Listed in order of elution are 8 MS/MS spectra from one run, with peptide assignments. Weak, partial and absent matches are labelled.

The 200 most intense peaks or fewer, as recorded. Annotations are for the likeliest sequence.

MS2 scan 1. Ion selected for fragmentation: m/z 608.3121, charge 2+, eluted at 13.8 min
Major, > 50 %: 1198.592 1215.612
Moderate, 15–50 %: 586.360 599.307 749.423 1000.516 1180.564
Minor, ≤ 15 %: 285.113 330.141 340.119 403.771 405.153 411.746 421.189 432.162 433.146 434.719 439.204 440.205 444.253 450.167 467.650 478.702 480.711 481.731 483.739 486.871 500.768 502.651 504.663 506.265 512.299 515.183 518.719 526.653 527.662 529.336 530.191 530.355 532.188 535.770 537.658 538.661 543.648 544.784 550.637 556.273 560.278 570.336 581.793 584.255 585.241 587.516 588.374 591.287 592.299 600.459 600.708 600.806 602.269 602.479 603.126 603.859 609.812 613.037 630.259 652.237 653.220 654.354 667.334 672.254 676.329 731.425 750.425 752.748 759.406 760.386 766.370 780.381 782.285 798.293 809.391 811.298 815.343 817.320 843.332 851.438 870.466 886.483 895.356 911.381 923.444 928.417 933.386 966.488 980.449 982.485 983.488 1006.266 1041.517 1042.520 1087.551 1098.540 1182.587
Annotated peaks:
529.336,y4
586.360,y5
749.423,y6
886.483,y7
1000.516,y8
500.768,y8²⁺
1087.551,y9
330.141,b3
630.259,b5
815.343,b7
928.417,b8
1041.517,b9
535.770,y9-NH3²⁺
450.167,b4-NH3
911.381,b8-NH3
599.307,parent-H2O²⁺
1215.612,parent
750.425,y6 iso1
1042.520,b9 iso1
What it could be:
1) QSNHYGQIIR 99%
Error: -4.9 ppm
Backbone bonds with an ion: 9 of 9
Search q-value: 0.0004

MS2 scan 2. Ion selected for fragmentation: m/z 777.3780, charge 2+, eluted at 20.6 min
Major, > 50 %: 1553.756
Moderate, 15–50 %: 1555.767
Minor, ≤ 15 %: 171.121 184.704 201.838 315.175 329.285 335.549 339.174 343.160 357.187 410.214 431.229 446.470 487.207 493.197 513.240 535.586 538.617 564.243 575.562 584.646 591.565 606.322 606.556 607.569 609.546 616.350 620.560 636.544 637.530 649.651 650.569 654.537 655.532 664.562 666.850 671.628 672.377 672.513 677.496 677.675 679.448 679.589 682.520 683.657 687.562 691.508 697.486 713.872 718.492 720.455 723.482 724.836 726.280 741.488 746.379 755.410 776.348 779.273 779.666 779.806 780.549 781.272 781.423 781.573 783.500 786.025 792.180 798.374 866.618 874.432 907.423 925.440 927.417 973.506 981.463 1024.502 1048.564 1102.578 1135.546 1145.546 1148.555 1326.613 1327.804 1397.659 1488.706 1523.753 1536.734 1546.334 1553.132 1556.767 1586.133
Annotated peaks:
925.440,y9
1024.502,y10
1326.613,y13
315.175,b3
874.432,b9
973.506,b10
1145.546,b12
564.243,y5-NH3
907.423,y9-H2O
1135.546,y11-NH3
513.240,b5-NH3
What it could be:
1) ARSSQVSSAVGDYAR 60%

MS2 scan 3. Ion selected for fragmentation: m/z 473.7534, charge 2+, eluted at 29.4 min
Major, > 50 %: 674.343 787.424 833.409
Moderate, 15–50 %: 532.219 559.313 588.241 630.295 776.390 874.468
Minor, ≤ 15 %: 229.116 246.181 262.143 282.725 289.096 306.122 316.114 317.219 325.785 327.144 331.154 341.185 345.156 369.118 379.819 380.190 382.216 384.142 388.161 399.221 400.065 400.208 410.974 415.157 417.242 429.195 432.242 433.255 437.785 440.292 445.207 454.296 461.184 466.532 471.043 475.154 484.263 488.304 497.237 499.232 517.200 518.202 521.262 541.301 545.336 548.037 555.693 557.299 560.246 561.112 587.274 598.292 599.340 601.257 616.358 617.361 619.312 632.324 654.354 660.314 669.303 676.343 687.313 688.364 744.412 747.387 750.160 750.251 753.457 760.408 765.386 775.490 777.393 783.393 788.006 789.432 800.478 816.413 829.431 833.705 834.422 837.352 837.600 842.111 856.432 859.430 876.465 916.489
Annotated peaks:
246.181,y2
317.219,y3
432.242,y4
545.336,y5
616.358,y6
776.390,y7
833.409,y8
630.295,b6
599.340,y6-NH3
380.190,y7-NH3²⁺
289.096,int GC[+57.0215]A
345.156,int C[+57.0215]AL
399.221,int LDAV
617.361,y6 iso1
777.393,y7 iso1
What it could be:
1) IGC[+57.0215]ALDAVK 99%
Error: -3.3 ppm
Backbone bonds with an ion: 7 of 8
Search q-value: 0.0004

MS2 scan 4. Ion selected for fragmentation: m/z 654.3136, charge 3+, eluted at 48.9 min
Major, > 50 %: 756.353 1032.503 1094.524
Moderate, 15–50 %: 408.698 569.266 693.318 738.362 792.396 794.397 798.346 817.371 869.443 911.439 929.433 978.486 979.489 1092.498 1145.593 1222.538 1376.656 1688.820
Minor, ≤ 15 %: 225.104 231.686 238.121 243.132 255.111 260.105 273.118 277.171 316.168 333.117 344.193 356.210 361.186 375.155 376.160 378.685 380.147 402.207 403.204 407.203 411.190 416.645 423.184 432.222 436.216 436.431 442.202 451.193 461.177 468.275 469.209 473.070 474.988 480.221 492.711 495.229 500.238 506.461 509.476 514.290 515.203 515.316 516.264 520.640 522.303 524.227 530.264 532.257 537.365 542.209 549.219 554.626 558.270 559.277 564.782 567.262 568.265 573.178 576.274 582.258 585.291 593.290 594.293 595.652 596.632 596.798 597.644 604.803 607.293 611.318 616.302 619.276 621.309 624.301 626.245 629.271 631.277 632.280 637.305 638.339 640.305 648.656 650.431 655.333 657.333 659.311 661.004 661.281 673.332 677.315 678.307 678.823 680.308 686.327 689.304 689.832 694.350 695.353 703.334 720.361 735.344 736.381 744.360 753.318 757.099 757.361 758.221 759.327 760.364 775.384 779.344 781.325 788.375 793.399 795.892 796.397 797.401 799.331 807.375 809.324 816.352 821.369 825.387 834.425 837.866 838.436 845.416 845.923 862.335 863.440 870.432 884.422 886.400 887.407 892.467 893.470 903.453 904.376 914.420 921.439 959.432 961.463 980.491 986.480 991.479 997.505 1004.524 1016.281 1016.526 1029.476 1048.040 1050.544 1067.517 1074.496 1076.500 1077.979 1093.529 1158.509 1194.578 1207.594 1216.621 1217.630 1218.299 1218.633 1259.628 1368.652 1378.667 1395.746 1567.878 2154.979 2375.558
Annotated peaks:
659.311,y6
756.353,y7
378.685,y7²⁺
869.443,y8
1032.503,y9
1145.593,y10
1216.621,y11
1376.656,y12
738.362,y13²⁺
1688.820,y15
616.302,y17³⁺
273.118,b4
585.291,b7
816.352,b9
929.433,b10
1092.498,b11
564.782,y10-NH3²⁺
680.308,y12-NH3²⁺
255.111,b4-H2O
469.209,b6-NH3
798.346,b9-H2O
799.331,b9-NH3
911.439,b10-H2O
1074.496,b11-H2O
648.656,parent-NH3³⁺
757.361,y7 iso1
What it could be:
1) GGASVNVC[+57.0215]ALYLPNSSHSK 99%
Error: -14.4 ppm
Backbone bonds with an ion: 10 of 18
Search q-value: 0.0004

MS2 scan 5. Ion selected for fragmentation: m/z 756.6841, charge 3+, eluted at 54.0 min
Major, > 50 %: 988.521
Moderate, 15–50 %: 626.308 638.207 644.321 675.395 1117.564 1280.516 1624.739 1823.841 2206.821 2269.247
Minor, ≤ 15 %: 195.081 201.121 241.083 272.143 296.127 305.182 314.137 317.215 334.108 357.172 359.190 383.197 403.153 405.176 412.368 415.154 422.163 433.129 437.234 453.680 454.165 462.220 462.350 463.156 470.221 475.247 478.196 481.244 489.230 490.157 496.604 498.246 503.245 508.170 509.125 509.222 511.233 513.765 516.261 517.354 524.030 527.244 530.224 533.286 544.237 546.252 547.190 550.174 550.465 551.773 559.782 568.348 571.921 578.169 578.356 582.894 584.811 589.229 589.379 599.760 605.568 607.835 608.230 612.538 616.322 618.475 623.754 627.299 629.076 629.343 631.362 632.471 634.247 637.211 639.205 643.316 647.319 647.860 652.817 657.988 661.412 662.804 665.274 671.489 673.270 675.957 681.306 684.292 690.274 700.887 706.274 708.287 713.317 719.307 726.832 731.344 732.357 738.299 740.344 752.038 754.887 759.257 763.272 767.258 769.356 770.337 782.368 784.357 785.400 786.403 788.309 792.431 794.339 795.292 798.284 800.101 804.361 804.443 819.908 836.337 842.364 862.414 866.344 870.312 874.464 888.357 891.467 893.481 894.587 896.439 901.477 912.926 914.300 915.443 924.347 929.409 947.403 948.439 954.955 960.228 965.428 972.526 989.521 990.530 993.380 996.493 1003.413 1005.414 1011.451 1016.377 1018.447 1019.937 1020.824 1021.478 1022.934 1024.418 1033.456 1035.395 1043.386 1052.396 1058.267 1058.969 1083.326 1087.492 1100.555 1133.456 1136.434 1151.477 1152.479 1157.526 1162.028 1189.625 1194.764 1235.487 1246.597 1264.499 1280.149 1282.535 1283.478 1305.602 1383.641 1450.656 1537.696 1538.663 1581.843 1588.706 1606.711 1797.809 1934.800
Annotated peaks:
317.215,y3
675.395,y7
804.443,y8
891.467,y9
988.521,y10
1117.564,y11
1246.597,y12
1450.656,y14
1537.696,y15
769.356,y15²⁺
1624.739,y16
862.414,y17²⁺
912.926,y18²⁺
357.172,b3
644.321,b6
731.344,b7
965.428,b9
1151.477,b11
1280.516,b12
874.464,y9-NH3
437.234,y9-H2O²⁺
1100.555,y11-NH3
643.316,y13-H2O²⁺
1606.711,y16-H2O
804.361,y16-NH3²⁺
1011.451,y20-H2O²⁺
527.244,b5-H2O
626.308,b6-H2O
627.299,b6-NH3
947.403,b9-H2O
1005.414,b10-NH3
1133.456,b11-H2O
1934.800,b19-NH3
201.121,a2
616.322,a6
359.190,int SGTL
989.521,y10 iso1
What it could be:
1) DLQSTVSSM[+15.9949]GEEPSESGTLIGK 90%
Error: -7.5 ppm
Backbone bonds with an ion: 14 of 21
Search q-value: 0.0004

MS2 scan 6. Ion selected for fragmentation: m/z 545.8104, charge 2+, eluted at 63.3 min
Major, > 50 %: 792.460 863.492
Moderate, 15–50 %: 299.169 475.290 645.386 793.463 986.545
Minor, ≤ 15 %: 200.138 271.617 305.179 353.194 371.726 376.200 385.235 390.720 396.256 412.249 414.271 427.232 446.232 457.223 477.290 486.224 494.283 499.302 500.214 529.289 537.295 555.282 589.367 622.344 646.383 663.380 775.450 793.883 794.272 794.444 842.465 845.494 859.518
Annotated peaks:
645.386,y5
792.460,y6
863.492,y7
299.169,b3
446.232,b4
845.494,y7-H2O
200.138,a2
537.295,parent-NH3²⁺
793.463,y6 iso1
What it could be:
1) VQAFKQIEK 90%
Error: -11.0 ppm
Backbone bonds with an ion: 3 of 8
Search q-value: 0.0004

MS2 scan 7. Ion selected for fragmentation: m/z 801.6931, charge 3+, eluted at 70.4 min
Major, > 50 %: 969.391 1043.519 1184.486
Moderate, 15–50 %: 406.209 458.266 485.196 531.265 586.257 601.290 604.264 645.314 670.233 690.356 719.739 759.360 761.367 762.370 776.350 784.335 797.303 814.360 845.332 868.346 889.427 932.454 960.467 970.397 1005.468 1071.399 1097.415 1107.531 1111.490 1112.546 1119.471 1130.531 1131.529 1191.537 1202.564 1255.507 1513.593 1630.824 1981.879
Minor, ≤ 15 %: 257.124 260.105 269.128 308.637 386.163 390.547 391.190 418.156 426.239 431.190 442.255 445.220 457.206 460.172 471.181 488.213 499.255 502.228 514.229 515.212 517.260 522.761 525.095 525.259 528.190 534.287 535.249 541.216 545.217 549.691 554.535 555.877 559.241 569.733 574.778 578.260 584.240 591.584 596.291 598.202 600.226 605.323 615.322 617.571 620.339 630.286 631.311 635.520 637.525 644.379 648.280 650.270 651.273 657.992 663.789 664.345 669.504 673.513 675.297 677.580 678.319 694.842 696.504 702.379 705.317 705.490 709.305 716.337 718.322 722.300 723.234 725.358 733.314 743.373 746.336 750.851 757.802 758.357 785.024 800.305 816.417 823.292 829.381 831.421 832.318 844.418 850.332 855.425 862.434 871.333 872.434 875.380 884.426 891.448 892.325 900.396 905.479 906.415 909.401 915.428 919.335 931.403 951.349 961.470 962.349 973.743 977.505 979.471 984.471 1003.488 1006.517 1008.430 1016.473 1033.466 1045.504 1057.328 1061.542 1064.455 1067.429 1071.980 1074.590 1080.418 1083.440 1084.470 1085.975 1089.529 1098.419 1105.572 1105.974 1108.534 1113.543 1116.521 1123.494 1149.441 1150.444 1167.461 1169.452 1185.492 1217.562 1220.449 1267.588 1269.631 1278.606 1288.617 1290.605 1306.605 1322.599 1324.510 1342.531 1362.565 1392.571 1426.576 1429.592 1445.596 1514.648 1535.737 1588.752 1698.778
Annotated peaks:
406.209,y3
535.249,y4
650.270,y5
797.303,y6
868.346,y7
969.391,y8
485.196,y8²⁺
1184.486,y10
1255.507,y11
1342.531,y12
722.300,y13²⁺
1514.648,y14
814.360,y15²⁺
1698.778,y16
900.396,y17²⁺
257.124,b3
386.163,b4
457.206,b5
604.264,b6
705.317,b7
776.350,b8
889.427,b9
960.467,b10
1306.605,b14
1535.737,b16
733.314,y6-CH4SO
850.332,y7-H2O
1080.418,y9-NH3
1167.461,y10-NH3
584.240,y10-NH3²⁺
1324.510,y12-H2O
1426.576,y13-NH3
586.257,b6-H2O
1043.519,b11-H2O
1130.531,b12-H2O
1202.564,b13-NH3
1288.617,b14-H2O
1588.752,b17-H2O
391.190,int AFTA
651.273,y5 iso1
961.470,b10 iso1
970.397,y8 iso1
1131.529,b12-H2O iso1
1185.492,y10 iso1
What it could be:
1) AQGEAFTALATSASQTAM[+15.9949]DEMQK 85%
2) AQGEAFTALATSASQTAMDEM[+15.9949]QK 10%
Localization is not certain.
Error: -6.5 ppm
Backbone bonds with an ion: 18 of 22
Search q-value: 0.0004

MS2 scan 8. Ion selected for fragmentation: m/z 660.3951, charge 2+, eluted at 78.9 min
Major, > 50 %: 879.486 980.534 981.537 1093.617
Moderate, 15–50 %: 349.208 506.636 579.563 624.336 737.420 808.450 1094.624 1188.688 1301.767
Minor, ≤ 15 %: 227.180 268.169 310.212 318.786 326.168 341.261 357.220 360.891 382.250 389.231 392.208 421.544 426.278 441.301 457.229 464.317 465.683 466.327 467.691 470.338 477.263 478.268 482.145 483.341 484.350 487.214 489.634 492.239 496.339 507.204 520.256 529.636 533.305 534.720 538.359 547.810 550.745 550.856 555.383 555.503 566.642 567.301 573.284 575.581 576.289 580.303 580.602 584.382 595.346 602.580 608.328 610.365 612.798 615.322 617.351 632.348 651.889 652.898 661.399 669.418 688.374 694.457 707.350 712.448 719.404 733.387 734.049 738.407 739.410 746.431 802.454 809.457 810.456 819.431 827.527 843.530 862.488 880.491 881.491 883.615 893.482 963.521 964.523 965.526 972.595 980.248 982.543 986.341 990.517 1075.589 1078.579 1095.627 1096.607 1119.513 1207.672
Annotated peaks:
349.208,y3
477.263,y4
624.336,y5
737.420,y6
808.450,y7
879.486,y8
980.534,y9
1093.617,y10
441.301,b4
843.530,b8
719.404,y6-H2O
1188.688,y11-H2O
595.346,y11-NH3²⁺
651.889,parent-NH3²⁺
478.268,y4 iso1
809.457,y7 iso1
810.456,y7 iso2
880.491,y8 iso1
981.537,y9 iso1
982.543,y9 iso2
1094.624,y10 iso1
1095.627,y10 iso2
What it could be:
1) LLLTAALFQTTK 99%
Error: -7.9 ppm
Backbone bonds with an ion: 8 of 11
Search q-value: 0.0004

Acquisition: The proteins underwent trypsin digestion. Measured on timsTOF Pro.